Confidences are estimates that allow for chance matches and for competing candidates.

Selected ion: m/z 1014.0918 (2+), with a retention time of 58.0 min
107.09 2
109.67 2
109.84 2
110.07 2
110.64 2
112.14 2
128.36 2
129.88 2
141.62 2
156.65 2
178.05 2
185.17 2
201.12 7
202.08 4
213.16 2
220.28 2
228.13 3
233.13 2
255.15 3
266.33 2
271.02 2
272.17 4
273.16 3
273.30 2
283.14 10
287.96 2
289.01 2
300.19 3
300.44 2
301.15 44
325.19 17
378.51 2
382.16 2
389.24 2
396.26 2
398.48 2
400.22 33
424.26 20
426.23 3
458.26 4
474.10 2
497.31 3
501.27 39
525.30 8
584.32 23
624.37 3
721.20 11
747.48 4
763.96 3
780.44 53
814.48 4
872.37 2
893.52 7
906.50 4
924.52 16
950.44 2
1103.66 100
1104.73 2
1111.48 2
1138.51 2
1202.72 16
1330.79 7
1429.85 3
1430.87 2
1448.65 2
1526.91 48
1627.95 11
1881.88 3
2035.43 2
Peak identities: y2 +PR 272.17, y5 +PSQ 584.32, y7 +PV 780.44, y8 +L 893.52, y10 +PL 1103.66, y11 +V 1202.72, y12 +Q 1330.79, y13 +V 1429.85, y14 +P 1526.91, y14^2 763.96, y15^2 +T 814.48, b2 +[Carbamyl]-GT 202.08, b3 +V 301.15, b4 +V 400.22, b5 +T 501.27, b9 924.52, b16 1627.95, y2-NH3 255.15, b3-H2O 283.14, b9-H2O 906.50, a3 273.16, int. TV 201.12, int. VQ 228.13, int. TVV 300.19, int. PVQ 325.19, int. PVQV 424.26, int. TPVQ 426.23
Match: [Carbamyl]-GTVVTPVQVPLLPVPSQPR (99%)
Modifications: carbamylation on the N-terminus; Precursor mass error: +5.7 ppm; Explained intensity: 82%; Bonds covered: 13 of 18; Protein match: RNA-binding protein 33 (RBM33, Q96EV2)

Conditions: The sample under study is from Homo sapiens. The sample: strain: U2OS; material: cells; method: Q Exactive HF; fraction: F6. The proteins had been digested by trypsin. The data were collected using HCD fragmentation.